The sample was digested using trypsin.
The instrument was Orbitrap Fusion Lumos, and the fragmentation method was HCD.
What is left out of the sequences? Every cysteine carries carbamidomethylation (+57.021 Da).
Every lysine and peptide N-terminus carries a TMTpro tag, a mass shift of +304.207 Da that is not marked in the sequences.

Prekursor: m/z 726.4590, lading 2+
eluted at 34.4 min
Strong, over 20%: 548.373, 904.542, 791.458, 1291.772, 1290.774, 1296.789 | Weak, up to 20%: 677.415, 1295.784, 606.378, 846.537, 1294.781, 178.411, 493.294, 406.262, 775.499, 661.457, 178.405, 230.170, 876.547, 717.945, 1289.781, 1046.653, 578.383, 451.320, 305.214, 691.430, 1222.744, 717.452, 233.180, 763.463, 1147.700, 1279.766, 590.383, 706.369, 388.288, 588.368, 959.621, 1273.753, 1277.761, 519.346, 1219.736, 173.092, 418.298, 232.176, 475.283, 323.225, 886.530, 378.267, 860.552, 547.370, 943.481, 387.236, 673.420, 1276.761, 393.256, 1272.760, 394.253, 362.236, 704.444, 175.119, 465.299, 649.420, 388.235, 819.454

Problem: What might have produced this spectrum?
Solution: TSIANLPK - 99%

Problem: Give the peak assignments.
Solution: 305.214 is cleaved tag; 378.267 is a1+; 406.262 is b1+; 451.320 is y1+; 465.299 is a2+; 475.283 is b2-H2O+; 493.294 is b2+; 548.373 is y2+; 578.383 is a3+; 588.368 is b3-H2O+; 606.378 is b3+; 649.420 is a4+; 661.457 is y3+; 677.415 is b4+; 717.452 is precursor-H2O++; 717.945 is precursor-NH3++; 763.463 is a5+; 775.499 is y4+; 791.458 is b5+; 846.537 is y5+; 876.547 is a6+; 886.530 is b6-H2O+; 904.542 is b6+; 959.621 is y6+; 1046.653 is y7+

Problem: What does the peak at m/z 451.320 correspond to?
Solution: Peak at m/z 451.320, assigned y1+: the last residue (K), charge 1+.